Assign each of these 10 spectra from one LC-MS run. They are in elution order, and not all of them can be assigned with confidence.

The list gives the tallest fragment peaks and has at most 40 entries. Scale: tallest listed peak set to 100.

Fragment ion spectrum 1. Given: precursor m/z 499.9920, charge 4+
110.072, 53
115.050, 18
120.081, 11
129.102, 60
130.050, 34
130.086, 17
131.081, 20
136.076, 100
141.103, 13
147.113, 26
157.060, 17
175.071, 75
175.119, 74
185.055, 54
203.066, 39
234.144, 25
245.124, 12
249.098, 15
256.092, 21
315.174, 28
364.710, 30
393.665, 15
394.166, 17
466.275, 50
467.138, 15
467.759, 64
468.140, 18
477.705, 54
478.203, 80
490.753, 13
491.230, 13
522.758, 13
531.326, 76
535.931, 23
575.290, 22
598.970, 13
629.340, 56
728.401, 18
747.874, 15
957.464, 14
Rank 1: DSATQHQK[Carbamidomethyl]SGGDVYYKR
Confidence: 45%
Other candidates: DSATQH[Carbamidomethyl]QKSGGDVYYKR (prob. 30%)
These differ only in where the modification sits.
Peak labels for the first candidate: Imm-H (110.07), internal GG (115.05), Imm-Y (136.08), a2 (175.07), y1 (175.12), b2-18 (185.06), b2 (203.07), b3-18 (256.09), y4^2 (315.17), y5^2 (364.71), y3 (466.28), y9^2 (522.76), y14^3 (575.29), y15^3 (598.97), y4 (629.34), y5 (728.40), y12^2 (747.87), y8 (957.46)

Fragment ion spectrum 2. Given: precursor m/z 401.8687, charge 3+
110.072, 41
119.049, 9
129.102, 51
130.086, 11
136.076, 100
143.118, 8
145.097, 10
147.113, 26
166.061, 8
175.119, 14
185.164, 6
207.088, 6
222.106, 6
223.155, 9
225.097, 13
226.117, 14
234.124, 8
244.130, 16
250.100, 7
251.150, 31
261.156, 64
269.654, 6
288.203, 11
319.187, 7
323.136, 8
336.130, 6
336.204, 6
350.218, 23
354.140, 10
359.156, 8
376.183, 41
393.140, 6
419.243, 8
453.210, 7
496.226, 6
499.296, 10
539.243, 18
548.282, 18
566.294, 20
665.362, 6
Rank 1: VLHSEVYN[Deamidated]NK
Confidence: 85%
Molecular formula: C53H82N14O18; Precursor mass error: -7.4 ppm; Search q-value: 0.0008; From protein: Complement factor H (LOC106595673, A0ABM3CBC1)
Peak labels: Imm-H (110.07), y1-18 (129.10), y1-17 (130.09), Imm-Y (136.08), y1 (147.11), a2 (185.16), internal HS-18 (207.09), internal LH-28 (223.16), internal HS (225.10), y2-17 (244.13), internal LH (251.15), y2 (261.16), internal HSE-18 (336.13), b3 (350.22), internal HSE (354.14), y3-17 (359.16), y3 (376.18), internal YN[Deamidated]N (393.14), b4-18 (419.24), internal HSEV (453.21), y8^2 (496.23), y4 (539.24), b5-18 (548.28), b5 (566.29), b6 (665.36)

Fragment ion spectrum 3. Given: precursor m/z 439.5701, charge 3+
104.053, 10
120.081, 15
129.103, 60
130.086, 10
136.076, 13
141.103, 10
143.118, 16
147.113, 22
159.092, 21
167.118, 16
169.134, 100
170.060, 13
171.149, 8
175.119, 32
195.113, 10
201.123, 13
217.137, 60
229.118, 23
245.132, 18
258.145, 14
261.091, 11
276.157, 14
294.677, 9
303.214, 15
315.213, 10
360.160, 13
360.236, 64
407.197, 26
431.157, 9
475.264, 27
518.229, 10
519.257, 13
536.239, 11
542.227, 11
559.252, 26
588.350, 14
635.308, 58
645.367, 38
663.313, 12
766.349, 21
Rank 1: KWEDIGLDK[Carbamidomethyl]R
Confidence: 75%
Peak labels: Imm-W (159.09), y1 (175.12), y4^2 (294.68), y2 (360.24), internal WED (431.16), y3 (475.26), b4-17 (542.23), b4 (559.25), y4 (588.35), y5 (645.37)

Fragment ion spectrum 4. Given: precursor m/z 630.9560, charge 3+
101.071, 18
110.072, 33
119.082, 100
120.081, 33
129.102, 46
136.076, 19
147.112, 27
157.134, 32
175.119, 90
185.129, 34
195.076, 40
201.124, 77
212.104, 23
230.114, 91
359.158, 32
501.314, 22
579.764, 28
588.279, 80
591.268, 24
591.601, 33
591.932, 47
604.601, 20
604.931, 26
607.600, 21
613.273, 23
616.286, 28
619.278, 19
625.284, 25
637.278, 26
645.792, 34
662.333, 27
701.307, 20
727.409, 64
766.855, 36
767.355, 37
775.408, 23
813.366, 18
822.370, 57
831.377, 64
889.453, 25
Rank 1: TQELEDNAPQPENVLR and a calcium ion in place of two protons (+37.947 Da), position not fixed by the fragments
Confidence: 40%
Peak labels: Imm-Q (101.07), y1 (175.12), b2-18 (212.10), b2 (230.11), b3 (359.16), y4 (501.31), precursor-17^3 (625.28), y11-17^2 (637.28), y11^2 (645.79), y12-18^2 (701.31), y6 (727.41), y13^2 (766.86), y13^2 isotope (767.36), y14-18^2 (822.37), y14^2 (831.38)

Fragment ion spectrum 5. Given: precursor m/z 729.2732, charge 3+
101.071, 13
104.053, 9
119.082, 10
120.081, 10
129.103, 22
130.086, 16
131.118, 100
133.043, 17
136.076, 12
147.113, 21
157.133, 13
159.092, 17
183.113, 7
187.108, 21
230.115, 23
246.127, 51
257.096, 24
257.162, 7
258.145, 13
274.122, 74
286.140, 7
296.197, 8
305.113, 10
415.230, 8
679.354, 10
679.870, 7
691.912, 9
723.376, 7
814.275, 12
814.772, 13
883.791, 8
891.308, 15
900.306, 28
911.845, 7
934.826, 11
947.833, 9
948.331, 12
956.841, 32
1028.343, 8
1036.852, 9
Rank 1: LC[Carbamidomethyl]LGDVC[Carbamidomethyl]TC[Carbamidomethyl]AEESC[Carbamidomethyl]SMQK, carrying a potassium ion in place of a proton (+37.956 Da) at an undetermined site
Confidence: 40%
Peak labels: Imm-Q (101.07), Imm-M (104.05), y1-18 (129.10), y1-17 (130.09), Imm-C(cam) (133.04), y1 (147.11), a2 (246.13), y2-17 (258.15), b2 (274.12), internal LGD (286.14), y13^2 (814.28), y13^2 isotope (814.77), y15-18^2 (891.31), y15^2 (900.31), y16-18^2 (947.83), y16-17^2 (948.33), y16^2 (956.84), y17-17^2 (1028.34), y17^2 (1036.85)

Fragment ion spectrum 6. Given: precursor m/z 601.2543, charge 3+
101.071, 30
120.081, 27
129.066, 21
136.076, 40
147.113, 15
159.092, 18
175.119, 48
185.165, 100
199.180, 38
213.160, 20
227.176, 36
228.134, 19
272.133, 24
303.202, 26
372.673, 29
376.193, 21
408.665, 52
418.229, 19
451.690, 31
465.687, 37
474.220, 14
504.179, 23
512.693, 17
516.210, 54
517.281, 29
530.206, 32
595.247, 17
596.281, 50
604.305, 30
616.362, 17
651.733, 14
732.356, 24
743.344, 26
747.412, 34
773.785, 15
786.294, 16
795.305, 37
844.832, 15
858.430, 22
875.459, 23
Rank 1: LVTWYDNEFGYSNR plus a calcium ion in place of two protons (+37.947 Da), site not determined
Confidence: 90%
Peak labels: Imm-F (120.08), Imm-Y (136.08), Imm-W (159.09), y1 (175.12), a2 (185.17), b2 (213.16), y2-17 (272.13), y3 (376.19), precursor-18^3 (595.25), y5 (596.28), y10^2 (651.73), y6 (743.34), y12-18^2 (786.29), y12^2 (795.31), y13^2 (844.83)

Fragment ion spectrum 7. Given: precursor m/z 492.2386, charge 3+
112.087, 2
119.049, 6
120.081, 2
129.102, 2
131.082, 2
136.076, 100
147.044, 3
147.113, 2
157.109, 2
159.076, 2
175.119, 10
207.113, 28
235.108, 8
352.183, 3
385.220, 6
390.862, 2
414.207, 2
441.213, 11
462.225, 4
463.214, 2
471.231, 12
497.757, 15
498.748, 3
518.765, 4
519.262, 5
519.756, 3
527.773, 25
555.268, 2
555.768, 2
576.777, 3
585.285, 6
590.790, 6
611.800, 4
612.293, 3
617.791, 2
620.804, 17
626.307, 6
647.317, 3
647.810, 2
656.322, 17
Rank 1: not identified

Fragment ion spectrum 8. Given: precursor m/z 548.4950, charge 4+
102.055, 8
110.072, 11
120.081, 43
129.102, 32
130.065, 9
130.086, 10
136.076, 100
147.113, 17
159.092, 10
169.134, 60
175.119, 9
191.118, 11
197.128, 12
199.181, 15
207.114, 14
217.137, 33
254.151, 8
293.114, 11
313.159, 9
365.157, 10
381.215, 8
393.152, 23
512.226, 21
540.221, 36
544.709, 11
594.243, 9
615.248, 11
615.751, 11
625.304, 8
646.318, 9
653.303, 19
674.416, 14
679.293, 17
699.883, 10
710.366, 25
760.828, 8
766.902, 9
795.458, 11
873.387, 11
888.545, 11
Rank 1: EGSHFIYGIVSWGDQC[Carbamidomethyl]GLK and a calcium ion in place of two protons (+37.947 Da), position not fixed by the fragments
Confidence: 40%
Peak labels: a1 (102.06), Imm-H (110.07), Imm-F (120.08), y1-18 (129.10), y1-17 (130.09), Imm-Y (136.08), y1 (147.11), Imm-W (159.09), b4-18 (393.15), b5-18 (540.22), y9^2 (544.71), y10^2 (594.24), b6-18 (653.30), y12^2 (679.29), y13^2 (760.83), b8-18 (873.39)

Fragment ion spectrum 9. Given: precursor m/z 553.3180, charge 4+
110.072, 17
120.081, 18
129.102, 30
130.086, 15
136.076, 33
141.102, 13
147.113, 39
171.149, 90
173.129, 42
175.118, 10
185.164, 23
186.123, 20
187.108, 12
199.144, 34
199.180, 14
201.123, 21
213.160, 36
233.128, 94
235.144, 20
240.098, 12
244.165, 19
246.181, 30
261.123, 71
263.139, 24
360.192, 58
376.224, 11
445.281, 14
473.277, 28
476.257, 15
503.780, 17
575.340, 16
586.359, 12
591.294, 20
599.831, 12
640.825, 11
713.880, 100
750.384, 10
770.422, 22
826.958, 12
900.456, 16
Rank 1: VVPYVIIPMK[Carbamidomethyl]LGMHSIEVK
Confidence: 60%
Other candidates: VVPYVIIPMKLGMH[Carbamidomethyl]SIEVK (prob. 10%)
These differ only in where the modification sits.
Peak labels for the first candidate: Imm-H (110.07), y1-18 (129.10), y1-17 (130.09), Imm-Y (136.08), y1 (147.11), a2 (171.15), internal SI-28 (173.13), internal VI-28 (185.16), b2 (199.14), internal SI (201.12), internal VI (213.16), internal PY-28 (233.13), internal YV-28 (235.14), y2 (246.18), internal PY (261.12), internal YV (263.14), internal VPY (360.19), internal YVI (376.22), internal PYVI (473.28), y12^3 (476.26), y17^4 (503.78), y5 (575.34), internal PYVII (586.36), y10^2 (599.83), y12^2 (713.88), y13^2 (770.42), y14^2 (826.96), y8 (900.46)

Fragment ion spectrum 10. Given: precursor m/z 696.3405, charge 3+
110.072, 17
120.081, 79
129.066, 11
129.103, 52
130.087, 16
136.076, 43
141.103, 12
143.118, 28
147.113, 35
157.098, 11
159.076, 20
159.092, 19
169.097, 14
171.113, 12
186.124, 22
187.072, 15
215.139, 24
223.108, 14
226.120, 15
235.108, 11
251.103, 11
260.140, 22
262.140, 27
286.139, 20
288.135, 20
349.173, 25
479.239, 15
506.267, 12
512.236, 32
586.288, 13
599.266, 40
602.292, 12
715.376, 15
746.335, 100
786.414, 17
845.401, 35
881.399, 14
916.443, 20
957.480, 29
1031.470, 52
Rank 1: TWK[Carbamidomethyl]ELANGVDAVFSYSDK
Confidence: 65%
Other candidates: [Carbamidomethyl]-TWKELANGVDAVFSYSDK (prob. 5%)
These differ only in where the modification sits.
Peak labels for the first candidate: Imm-F (120.08), y1-18 (129.10), y1-17 (130.09), Imm-Y (136.08), internal AV-28 (143.12), y1 (147.11), internal GV (157.10), internal DA-28 (159.08), Imm-W (159.09), internal AV (171.11), internal DA (187.07), internal SY-28 (223.11), internal FS (235.11), internal SY (251.10), a2 (260.14), y2 (262.14), internal VDA (286.14), b2 (288.14), y3 (349.17), b8^2 (479.24), y4 (512.24), b10^2 (586.29), y5 (599.27), b4 (602.29), b5 (715.38), y6 (746.34), b6 (786.41), y7 (845.40), y8 (916.44), b8 (957.48), y9 (1031.47)

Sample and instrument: Sample organism: Salmo salar. Conditions of this sample: material: blood serum. The peptides come from proteins digested with trypsin. Acquisition details: instrument Q Exactive, fragmentation HCD.